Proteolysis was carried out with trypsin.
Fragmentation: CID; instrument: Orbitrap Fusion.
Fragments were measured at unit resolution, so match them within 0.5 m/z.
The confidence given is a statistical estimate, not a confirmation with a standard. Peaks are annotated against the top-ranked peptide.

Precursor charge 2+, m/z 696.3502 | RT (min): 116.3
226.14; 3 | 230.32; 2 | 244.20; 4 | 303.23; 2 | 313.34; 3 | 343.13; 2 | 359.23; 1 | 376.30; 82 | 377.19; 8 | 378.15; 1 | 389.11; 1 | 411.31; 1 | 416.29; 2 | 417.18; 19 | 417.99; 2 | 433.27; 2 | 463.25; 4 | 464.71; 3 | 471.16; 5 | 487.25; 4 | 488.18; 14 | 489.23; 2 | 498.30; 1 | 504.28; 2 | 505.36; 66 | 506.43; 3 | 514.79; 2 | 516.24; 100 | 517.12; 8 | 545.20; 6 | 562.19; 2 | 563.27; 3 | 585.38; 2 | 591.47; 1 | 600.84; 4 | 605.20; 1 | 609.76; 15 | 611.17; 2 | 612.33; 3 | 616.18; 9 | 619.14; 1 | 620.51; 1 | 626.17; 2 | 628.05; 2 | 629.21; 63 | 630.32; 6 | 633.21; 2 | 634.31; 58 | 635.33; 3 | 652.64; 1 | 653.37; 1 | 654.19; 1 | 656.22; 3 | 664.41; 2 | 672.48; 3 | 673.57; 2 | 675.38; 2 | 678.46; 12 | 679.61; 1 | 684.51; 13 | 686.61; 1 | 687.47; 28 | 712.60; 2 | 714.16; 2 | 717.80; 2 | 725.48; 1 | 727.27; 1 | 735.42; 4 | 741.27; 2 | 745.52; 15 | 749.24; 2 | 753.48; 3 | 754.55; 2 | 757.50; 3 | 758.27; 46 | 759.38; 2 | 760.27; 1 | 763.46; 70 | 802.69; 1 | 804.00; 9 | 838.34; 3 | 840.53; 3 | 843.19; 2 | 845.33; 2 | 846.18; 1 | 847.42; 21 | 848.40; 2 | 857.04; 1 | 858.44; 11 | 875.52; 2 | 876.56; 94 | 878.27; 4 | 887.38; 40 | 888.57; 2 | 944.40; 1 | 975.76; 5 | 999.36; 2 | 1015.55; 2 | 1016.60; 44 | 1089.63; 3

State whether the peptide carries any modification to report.
Yes. Present: acetylation on the N-terminus and a TMT 6/10/11-plex tag on K9.

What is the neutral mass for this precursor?
1390.686 Da, found by subtracting 1.00728 from the m/z and multiplying the difference by 2.

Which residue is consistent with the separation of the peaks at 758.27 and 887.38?
The spacing of 129.11 matches glutamate (E), whose residue mass is 129.04.

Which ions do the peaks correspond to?
376.30  y1+
505.36  y2+
634.31  y3+
763.46  y4+
876.56  y5+
1089.63  y7+
609.76  y8++
303.23  b2+
417.18  b3+
516.24  b4+
629.21  b5+
758.27  b6+
887.38  b7+
1016.60  b8+
487.25  y2-H2O+
858.44  y5-H2O+
612.33  b5-NH3+
687.47  precursor-H2O++
377.19  y1+ 13C
417.99  b3+ 13C
506.43  y2+ 13C
517.12  b4+ 13C
630.32  b5+ 13C
635.33  y3+ 13C
759.38  b6+ 13C
888.57  b7+ 13C

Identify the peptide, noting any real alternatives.
(+42.01)-MENVLEEEK(+229.16) (0.99)

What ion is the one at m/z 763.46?
The ion observed at m/z 763.46 is y4+. It represents the last 4 residues (EEEK), charge 1+.

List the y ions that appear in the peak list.
y1, y2, y3, y4, y5, y7 and y8.

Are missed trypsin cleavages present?
No missed sites.

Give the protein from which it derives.
U3 small nucleolar RNA-associated protein 18 (PAPYR_4973, A0ABQ8UPA9), residues 1 to 9.